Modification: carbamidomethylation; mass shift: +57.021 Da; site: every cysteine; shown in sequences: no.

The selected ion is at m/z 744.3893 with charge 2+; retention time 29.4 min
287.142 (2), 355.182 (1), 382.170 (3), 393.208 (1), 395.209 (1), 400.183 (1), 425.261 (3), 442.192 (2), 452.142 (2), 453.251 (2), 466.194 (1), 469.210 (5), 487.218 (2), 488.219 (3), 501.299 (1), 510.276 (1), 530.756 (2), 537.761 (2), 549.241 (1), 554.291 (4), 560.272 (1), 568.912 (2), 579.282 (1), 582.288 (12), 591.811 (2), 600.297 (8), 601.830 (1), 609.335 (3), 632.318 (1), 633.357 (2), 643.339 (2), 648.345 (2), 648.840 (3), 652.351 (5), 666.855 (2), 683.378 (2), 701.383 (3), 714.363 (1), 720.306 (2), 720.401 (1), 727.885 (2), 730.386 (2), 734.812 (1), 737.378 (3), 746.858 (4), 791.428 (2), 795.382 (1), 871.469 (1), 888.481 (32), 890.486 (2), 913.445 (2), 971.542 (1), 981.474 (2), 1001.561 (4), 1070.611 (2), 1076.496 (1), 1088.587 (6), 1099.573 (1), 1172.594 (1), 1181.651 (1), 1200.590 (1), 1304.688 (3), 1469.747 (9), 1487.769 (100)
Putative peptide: SPSQSLPASHAHLR
Reliability: 99%
Chemical formula: C63H102N22O20
Precursor mass error: -0.0 ppm
Bonds covered: 9 of 13
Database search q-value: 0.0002
Organism: Homo sapiens
Measured neutral mass: 1486.764 Da
Peptide ends: one end was not made by the enzyme
What each peak is: [(1487.769, "precursor"), (888.481, "y8"), (582.288, "b6-H2O"), (600.297, "b6"), (1088.587, "y10"), (469.210, "b5-H2O"), (652.351, "y12++"), (1001.561, "y9"), (425.261, "y3"), (382.170, "b4-H2O"), (487.218, "b5"), (643.339, "y12-H2O++"), (633.357, "y5"), (791.428, "y7"), (1200.590, "b12"), (400.183, "b4"), (871.469, "y8-NH3"), (720.401, "y6")]

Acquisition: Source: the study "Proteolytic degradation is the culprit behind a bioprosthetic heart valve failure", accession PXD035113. The sample analysed here came from Homo sapiens. The study asks which factors drive structural valve deterioration of bioprosthetic heart valves fixed with ethylene glycol diglycidyl ether (EGDE) instead of glutaraldehyde. Proteomes of EGDE-treated bioprosthetic valves explanted because of structural valve deterioration were compared with native aortic valves excised for calcific aortic valve disease. Proteolysis: trypsin. MS/MS acquired on maXis.